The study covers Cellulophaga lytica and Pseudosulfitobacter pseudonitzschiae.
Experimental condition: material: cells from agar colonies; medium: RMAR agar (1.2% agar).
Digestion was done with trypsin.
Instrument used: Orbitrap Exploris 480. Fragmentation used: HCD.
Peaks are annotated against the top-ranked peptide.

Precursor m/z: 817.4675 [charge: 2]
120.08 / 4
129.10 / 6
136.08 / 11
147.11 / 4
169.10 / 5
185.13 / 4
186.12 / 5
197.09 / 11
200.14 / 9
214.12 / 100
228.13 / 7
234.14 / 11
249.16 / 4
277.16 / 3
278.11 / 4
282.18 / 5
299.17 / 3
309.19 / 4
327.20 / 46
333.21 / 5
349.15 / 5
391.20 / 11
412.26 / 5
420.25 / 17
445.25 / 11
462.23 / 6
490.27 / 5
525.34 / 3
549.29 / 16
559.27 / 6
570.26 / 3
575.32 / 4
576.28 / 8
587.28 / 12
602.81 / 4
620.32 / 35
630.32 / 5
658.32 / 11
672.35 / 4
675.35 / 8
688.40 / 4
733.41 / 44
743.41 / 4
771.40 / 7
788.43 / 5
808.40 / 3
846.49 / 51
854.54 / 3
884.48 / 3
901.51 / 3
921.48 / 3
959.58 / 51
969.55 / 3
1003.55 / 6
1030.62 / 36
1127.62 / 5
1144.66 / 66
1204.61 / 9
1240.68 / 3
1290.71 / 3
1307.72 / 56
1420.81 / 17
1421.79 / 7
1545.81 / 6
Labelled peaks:
147.11  y1
234.14  y2
333.21  y3
420.25  y4
549.29  y5
620.32  y6
733.41  y7
846.49  y8
959.58  y9
1030.62  y10
1144.66  y11
1307.72  y12
1420.81  y13
214.12  b2
327.20  b3
490.27  b4
675.35  b6
788.43  b7
901.51  b8
129.10  y1-H2O
197.09  b2-NH3
309.19  b3-H2O
587.28  b5-NH3
658.32  b6-NH3
771.40  b7-NH3
884.48  b8-NH3
186.12  a2
185.13  AL internal
200.14  NL-CO internal
228.13  NL internal
249.16  LY-CO internal
277.16  LY internal
278.11  YN internal
299.17  NAL internal
349.15  YNA internal
391.20  NLY internal
412.26  NALL internal
136.08  imm(Y)
Leading candidate: VNLYNALLLAESVSK, probability 0.99
Modified residues: none; Molecular formula: C74H124N18O23; Error: +7.2 ppm; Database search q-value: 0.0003; Species: Cellulophaga lytica; Termini: one end was not made by the enzyme; Stretches of unproven order: V1-N2